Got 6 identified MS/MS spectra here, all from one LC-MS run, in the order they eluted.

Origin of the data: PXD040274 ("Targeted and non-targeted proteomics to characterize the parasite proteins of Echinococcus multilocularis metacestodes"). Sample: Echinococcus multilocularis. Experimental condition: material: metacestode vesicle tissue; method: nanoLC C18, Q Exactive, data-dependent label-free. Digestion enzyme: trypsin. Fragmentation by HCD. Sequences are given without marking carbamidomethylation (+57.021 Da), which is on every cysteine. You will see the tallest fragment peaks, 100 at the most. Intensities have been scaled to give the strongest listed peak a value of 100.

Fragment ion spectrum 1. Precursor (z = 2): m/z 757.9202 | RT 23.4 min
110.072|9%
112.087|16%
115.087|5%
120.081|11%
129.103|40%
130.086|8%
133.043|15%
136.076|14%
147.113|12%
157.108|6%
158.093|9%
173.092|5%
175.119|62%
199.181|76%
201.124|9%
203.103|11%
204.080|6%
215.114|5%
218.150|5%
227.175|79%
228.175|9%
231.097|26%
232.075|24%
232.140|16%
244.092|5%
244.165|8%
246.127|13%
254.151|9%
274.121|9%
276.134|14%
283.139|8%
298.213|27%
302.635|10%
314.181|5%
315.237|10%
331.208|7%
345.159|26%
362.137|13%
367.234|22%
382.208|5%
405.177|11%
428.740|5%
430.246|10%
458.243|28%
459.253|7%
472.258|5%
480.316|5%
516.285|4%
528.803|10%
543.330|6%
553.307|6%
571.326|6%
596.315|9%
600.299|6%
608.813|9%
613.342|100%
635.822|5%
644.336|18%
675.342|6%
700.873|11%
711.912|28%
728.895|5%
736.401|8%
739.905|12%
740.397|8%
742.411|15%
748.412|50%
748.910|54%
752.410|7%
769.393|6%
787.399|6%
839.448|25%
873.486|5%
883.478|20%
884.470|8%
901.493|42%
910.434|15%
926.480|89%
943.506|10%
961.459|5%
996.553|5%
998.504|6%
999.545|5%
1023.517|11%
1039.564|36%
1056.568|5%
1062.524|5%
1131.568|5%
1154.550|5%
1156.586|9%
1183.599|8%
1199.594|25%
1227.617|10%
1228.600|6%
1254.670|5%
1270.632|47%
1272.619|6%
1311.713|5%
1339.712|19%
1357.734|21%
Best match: LLACISSRPGQVGR with an M+1 precursor, probability 0.99
Backbone bonds with an ion: 11 of 13 | Protein match: 40S ribosomal protein S8 (EmuJ_000331100, A0A068XZQ3) | Taxon: Echinococcus multilocularis
Assignments: 112.087 Imm-R-NH3, 133.043 Imm-C(cam), 157.108 y1-H2O, 158.093 y1-NH3, 175.119 y1, 199.181 a2, 201.124 internal IS, 204.080 internal AC-CO, 215.114 y2-NH3, 227.175 b2, 232.075 internal AC, 232.140 y2, 246.127 internal CI-CO, 274.121 internal CI, 283.139 internal PGQ, 298.213 b3, 314.181 y3-NH3, 331.208 y3, 345.159 internal LAC, 382.208 internal PGQV, 428.740 y8(2+), 430.246 a4, 458.243 b4, 472.258 y9(2+), 516.285 y5, 528.803 y10(2+), 543.330 a5, 571.326 b5, 596.315 y6-NH3, 600.299 y11-NH3(2+), 608.813 y11(2+), 613.342 y6, 635.822 y12-NH3(2+), 644.336 y12(2+), 700.873 y13(2+), 748.412 precursor-H2O(2+), 748.910 precursor-NH3(2+), 752.410 y7-NH3, 839.448 y8-NH3, 883.478 b8-H2O, 884.470 b8-NH3, 901.493 b8, 926.480 y9-NH3, 943.506 y9, 1039.564 y10-NH3, 1199.594 y11-NH3, 1270.632 y12-NH3, 1311.713 a13, 1339.712 b13

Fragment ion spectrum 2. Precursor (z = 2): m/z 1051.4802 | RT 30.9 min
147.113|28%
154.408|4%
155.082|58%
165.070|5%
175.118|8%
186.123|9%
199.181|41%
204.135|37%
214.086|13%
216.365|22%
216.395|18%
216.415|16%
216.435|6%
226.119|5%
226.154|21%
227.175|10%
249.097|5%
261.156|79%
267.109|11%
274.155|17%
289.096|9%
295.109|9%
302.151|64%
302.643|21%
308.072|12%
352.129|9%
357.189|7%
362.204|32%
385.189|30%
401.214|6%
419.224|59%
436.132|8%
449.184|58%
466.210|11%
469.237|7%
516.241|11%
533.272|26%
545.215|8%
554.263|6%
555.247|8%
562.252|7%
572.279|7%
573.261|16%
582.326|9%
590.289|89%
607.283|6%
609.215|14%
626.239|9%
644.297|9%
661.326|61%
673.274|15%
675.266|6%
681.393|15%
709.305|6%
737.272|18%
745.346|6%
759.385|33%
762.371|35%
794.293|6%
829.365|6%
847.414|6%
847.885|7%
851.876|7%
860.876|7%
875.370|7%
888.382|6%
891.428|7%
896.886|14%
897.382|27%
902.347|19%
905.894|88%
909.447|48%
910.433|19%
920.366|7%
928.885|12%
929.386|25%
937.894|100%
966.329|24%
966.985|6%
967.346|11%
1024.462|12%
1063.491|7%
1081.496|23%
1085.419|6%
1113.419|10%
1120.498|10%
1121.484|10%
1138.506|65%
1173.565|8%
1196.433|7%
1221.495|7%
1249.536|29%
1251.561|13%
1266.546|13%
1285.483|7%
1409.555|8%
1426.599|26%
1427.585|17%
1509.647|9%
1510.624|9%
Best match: IIPGFM[Oxidation]CQGGDFTAGNGTGGK with an M+1 precursor, probability 0.99
Backbone bonds with an ion: 15 of 20 | Protein match: Peptidyl-prolyl cis-trans isomerase (EmuJ_000920600, A0A068YAK8) | Taxon: Echinococcus multilocularis
Assignments: 147.113 y1, 155.082 internal PG, 186.123 y2-H2O, 199.181 a2, 204.135 y2, 227.175 b2, 261.156 y3, 289.096 internal CQ, 295.109 internal FM[Oxidation], 302.151 internal PGF, 308.072 internal M[Oxidation]C, 362.204 y4, 401.214 y5-H2O, 419.224 y5, 436.132 internal M[Oxidation]CQ, 449.184 internal PGFM[Oxidation], 516.241 y6-NH3, 533.272 y6, 572.279 y7-H2O, 573.261 y7-NH3, 590.289 y7, 609.215 internal PGFM[Oxidation]C, 644.297 y8-NH3, 661.326 y8, 737.272 internal PGFM[Oxidation]CQ, 745.346 y9-NH3, 762.371 y9, 891.428 y10-H2O, 905.894 y19-CH4SO(2+), 909.447 y10, 928.885 y19-H2O(2+), 929.386 y19-NH3(2+), 937.894 y19(2+), 1024.462 y11, 1063.491 y12-H2O, 1081.496 y12, 1120.498 y13-H2O, 1121.484 y13-NH3, 1138.506 y13, 1249.536 y14-NH3, 1409.555 y15-NH3, 1426.599 y15, 1509.647 y16-CH4SO

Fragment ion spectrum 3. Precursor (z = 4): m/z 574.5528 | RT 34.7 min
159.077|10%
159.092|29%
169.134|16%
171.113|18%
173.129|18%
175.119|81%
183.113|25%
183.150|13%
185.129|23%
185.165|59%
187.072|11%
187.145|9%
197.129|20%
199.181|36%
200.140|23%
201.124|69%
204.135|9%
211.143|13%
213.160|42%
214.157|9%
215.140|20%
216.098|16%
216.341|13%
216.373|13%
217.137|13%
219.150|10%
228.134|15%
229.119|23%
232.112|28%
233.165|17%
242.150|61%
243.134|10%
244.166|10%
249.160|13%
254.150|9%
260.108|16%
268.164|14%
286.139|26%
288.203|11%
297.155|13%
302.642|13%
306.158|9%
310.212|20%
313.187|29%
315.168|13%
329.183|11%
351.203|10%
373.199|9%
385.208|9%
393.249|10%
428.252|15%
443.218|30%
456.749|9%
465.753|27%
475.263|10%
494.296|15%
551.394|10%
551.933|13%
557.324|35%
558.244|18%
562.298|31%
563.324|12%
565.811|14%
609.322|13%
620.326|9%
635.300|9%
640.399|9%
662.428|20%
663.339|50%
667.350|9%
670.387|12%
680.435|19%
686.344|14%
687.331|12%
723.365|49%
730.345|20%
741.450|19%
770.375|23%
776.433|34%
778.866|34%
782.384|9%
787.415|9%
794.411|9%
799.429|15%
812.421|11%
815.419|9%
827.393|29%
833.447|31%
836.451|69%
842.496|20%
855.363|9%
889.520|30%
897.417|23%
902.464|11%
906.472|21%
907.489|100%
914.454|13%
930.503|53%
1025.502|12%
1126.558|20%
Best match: VIVTNLPPSGSWQDLKDHMR with an M+2 precursor, probability 0.99
Backbone bonds with an ion: 11 of 19 | Protein match: Arginine:serine rich splicing factor (EmuJ_001092500, A0A068YEI4) | Taxon: Echinococcus multilocularis
Assignments: 159.092 Imm-W, 175.119 y1, 185.165 a2, 213.160 b2, 297.155 internal VTN-H2O, 306.158 y2, 315.168 internal VTN, 329.183 internal TNL, 428.252 internal IVTN, 443.218 y3, 551.933 y14(3+), 558.244 y4, 640.399 b6, 663.339 b18(3+), 686.344 y5, 730.345 y12(2+), 778.866 y13(2+), 782.384 y6-NH3, 799.429 y6, 827.393 y14(2+), 897.417 y7-NH3, 914.454 y7, 1025.502 y8-NH3

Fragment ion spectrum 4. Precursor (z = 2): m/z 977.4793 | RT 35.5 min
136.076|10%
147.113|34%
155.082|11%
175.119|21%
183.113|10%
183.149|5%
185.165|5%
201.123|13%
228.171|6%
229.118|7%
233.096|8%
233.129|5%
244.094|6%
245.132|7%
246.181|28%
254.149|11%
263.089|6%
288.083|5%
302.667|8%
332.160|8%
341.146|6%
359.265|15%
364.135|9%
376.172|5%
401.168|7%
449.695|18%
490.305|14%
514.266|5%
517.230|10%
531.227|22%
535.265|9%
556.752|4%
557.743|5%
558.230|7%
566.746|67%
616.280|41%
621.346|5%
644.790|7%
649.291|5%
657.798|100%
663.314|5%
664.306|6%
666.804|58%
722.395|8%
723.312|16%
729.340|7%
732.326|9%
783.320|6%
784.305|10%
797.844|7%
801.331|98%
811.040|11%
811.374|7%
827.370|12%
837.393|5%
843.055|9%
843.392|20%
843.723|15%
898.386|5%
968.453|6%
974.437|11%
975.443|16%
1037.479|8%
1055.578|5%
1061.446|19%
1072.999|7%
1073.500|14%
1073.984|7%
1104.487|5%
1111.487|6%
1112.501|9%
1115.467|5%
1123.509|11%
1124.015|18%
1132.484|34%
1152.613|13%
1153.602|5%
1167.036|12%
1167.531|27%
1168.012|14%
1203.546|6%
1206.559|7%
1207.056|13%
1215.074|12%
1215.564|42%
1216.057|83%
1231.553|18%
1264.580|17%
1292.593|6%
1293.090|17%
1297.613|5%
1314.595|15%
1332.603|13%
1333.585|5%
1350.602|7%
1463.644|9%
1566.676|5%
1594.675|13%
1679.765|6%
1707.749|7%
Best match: RPSANCDPYAVTMMLVK with an M+1 precursor, probability 0.99
Backbone bonds with an ion: 10 of 16 | Protein match: Glutamine synthetase (EmuJ_000959900, A0A068YI65) | Taxon: Echinococcus multilocularis
Assignments: 136.076 Imm-Y, 147.113 y1, 183.113 internal VT-H2O, 201.123 internal VT, 228.171 y2-H2O, 233.096 internal TM, 245.132 internal ML, 246.181 y2, 263.089 internal MM, 332.160 internal PYA, 359.265 y3, 364.135 internal TMM, 376.172 internal MML, 449.695 b8(2+), 490.305 y4, 531.227 b9(2+), 557.743 b10-H2O(2+), 558.230 b10-NH3(2+), 566.746 b10(2+), 616.280 b11(2+), 621.346 y5, 657.798 b12-H2O(2+), 663.314 internal PYAVTM, 666.804 b12(2+), 722.395 y6, 723.312 b13-H2O(2+), 732.326 b13(2+), 783.320 b7-H2O, 784.305 b7-NH3, 797.844 b14(2+), 801.331 b7, 898.386 b8, 968.453 precursor-NH3(2+), 1061.446 b9, 1104.487 a10, 1115.467 b10-NH3, 1132.484 b10, 1152.613 y10, 1231.553 b11, 1314.595 b12-H2O, 1332.603 b12, 1463.644 b13, 1566.676 a14, 1594.675 b14

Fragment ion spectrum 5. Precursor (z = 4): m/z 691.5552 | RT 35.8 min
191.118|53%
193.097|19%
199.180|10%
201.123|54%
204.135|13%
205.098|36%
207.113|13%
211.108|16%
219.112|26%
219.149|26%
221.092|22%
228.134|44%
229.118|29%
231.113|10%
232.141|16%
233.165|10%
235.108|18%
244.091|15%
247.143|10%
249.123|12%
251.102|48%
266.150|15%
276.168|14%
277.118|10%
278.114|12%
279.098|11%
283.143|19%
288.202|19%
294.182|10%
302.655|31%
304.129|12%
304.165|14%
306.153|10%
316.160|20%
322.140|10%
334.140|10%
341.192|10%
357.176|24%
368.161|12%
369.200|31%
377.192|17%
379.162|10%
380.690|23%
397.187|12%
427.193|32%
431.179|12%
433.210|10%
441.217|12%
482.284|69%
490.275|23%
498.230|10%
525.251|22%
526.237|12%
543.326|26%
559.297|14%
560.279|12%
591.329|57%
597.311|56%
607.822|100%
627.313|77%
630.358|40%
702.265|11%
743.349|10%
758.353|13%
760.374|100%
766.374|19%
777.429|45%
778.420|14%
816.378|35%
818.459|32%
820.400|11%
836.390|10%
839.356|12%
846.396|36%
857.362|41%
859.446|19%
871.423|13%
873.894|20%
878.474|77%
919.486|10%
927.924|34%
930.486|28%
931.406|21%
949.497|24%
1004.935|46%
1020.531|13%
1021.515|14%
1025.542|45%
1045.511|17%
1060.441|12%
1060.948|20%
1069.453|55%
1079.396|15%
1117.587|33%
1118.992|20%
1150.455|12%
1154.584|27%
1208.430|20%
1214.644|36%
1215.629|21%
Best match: TGYGFVEFDDERDADDAVYDLHGR with an M+1 precursor, probability 0.99
Backbone bonds with an ion: 16 of 23 | Protein match: Splicing factor arginine:serine rich 4 (EmuJ_000195500, A0A087W0U9) | Taxon: Echinococcus multilocularis
Assignments: 232.141 y2, 278.114 internal GYG, 304.129 b3-H2O, 304.165 internal GFV, 322.140 b3, 368.161 internal YGF, 369.200 y3, 379.162 b4, 380.690 y6(2+), 433.210 internal GFVE, 482.284 y4, 526.237 b5, 597.311 y5, 743.349 y6-NH3, 760.374 y6, 816.378 y14(2+), 859.446 y7, 873.894 y15(2+), 930.486 y8, 931.406 y16(2+), 1004.935 y17(2+), 1045.511 y9, 1060.441 y18-H2O(2+), 1060.948 y18-NH3(2+), 1069.453 y18(2+), 1118.992 y19(2+)

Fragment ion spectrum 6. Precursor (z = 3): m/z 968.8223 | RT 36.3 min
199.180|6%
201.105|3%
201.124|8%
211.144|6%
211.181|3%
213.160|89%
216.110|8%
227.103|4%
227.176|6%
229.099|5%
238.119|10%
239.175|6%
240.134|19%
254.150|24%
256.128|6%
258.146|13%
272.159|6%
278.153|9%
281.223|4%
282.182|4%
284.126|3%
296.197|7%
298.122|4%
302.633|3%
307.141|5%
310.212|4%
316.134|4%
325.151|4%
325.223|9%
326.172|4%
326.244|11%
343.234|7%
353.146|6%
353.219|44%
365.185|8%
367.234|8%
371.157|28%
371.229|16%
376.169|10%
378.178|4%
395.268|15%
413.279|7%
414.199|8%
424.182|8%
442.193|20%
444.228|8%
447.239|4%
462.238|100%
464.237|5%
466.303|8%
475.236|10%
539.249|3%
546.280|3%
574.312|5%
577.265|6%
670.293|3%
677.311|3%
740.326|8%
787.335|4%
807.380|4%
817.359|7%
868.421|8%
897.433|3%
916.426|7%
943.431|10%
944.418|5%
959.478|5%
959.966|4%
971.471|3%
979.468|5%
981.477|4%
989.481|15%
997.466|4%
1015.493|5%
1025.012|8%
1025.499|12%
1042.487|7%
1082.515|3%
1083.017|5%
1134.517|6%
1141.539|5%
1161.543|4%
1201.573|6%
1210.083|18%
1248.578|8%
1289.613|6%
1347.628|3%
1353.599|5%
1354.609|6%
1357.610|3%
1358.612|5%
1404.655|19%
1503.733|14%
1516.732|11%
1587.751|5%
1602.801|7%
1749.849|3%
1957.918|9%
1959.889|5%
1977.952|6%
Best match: VIISAPSADAPMFVVGVNHEKYDPSMK with an M+2 precursor, probability 0.99
Backbone bonds with an ion: 22 of 26 | Protein match: Glyceraldehyde-3-phosphate dehydrogenase (EmuJ_000254600, A0A087W2E9) | Taxon: Echinococcus multilocularis
Assignments: 199.180 internal II-CO, 201.105 internal PM-CO, 201.124 internal IS, 213.160 b2, 227.176 internal II, 229.099 internal PM, 238.119 internal SAP-H2O, 240.134 internal EK-H2O, 254.150 internal ISA-H2O, 256.128 internal SAP, 258.146 internal EK, 272.159 internal ISA, 278.153 y2, 284.126 internal DAP, 298.122 internal PSM-H2O, 316.134 internal PSM, 326.244 b3, 365.185 y3, 371.157 internal PSAD, 376.169 internal PMF, 395.268 b4-H2O, 413.279 b4, 442.193 internal PSADA, 444.228 y4-H2O, 462.238 y4, 466.303 b5-H2O, 475.236 internal PMFV, 539.249 internal PSADAP, 577.265 y5, 740.326 y6, 868.421 y7, 897.433 y25(3+), 979.468 y8-H2O, 989.481 y17(2+), 997.466 y8, 1025.012 y18(2+), 1082.515 y19(2+), 1083.017 y19(2+) isotope, 1134.517 y9, 1161.543 y21(2+), 1201.573 y22-NH3(2+), 1210.083 y22(2+), 1248.578 y10, 1347.628 y11, 1404.655 y12, 1503.733 y13, 1602.801 y14, 1749.849 y15, 1977.952 y17